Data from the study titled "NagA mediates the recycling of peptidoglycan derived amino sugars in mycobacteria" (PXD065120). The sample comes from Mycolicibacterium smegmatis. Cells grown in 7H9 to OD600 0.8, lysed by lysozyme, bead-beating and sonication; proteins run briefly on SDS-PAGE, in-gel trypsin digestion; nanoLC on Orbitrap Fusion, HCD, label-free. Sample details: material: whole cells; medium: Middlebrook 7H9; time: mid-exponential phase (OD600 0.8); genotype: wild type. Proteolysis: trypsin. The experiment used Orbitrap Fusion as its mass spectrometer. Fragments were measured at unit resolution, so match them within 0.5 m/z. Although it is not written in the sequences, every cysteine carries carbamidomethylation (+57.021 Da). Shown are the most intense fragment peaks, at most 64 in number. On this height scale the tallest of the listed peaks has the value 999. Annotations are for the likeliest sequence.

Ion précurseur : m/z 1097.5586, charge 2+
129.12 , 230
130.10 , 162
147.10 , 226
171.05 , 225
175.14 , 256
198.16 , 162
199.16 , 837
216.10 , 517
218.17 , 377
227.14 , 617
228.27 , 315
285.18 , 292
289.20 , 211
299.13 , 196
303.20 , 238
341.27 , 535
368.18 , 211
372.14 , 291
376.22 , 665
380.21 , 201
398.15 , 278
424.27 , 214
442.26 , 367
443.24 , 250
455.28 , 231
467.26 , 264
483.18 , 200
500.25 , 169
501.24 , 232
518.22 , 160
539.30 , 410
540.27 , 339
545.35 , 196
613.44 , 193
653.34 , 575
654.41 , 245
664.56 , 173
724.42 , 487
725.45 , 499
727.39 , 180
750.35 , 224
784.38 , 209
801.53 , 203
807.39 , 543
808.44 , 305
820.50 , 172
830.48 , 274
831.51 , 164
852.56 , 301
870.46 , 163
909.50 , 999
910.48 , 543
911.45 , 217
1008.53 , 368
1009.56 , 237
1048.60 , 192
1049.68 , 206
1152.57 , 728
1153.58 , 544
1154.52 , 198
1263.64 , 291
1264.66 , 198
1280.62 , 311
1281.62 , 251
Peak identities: 147.10 [y1+] | 218.17 [y2+] | 289.20 [y3+] | 376.22 [y4+] | 539.30 [y5+] | 653.34 [y6+] | 724.42 [y7+] | 852.56 [y8+] | 909.50 [y9+] | 1008.53 [y10+] | 1152.57 [y12+] | 1280.62 [y13+] | 227.14 [b2+] | 341.27 [b3+] | 442.26 [b4+] | 801.53 [b9+] | 129.12 [y1-H2O+] | 1263.64 [y13-NH3+] | 424.27 [b4-H2O+] | 727.39 [b8-NH3+] | 784.38 [b9-NH3+] | 199.16 [a2+] | 501.24 [a5+] | 654.41 [y6+ isotope] | 910.48 [y9+ isotope] | 1009.56 [y10+ isotope] | 1153.58 [y12+ isotope] | 1264.66 [y13-NH3+ isotope] | 1281.62 [y13+ isotope]
Peptide: IINTSSGAGLQGSVGQANYSAAK
Posterior probability: 99%
Alternatives: none close
PTMs: none | Formula: C92H152N28O34 | Matched intensity: 57% | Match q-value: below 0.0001 | From protein: Short-chain dehydrogenase/reductase SDR (MSMEI_5838, I7GF94)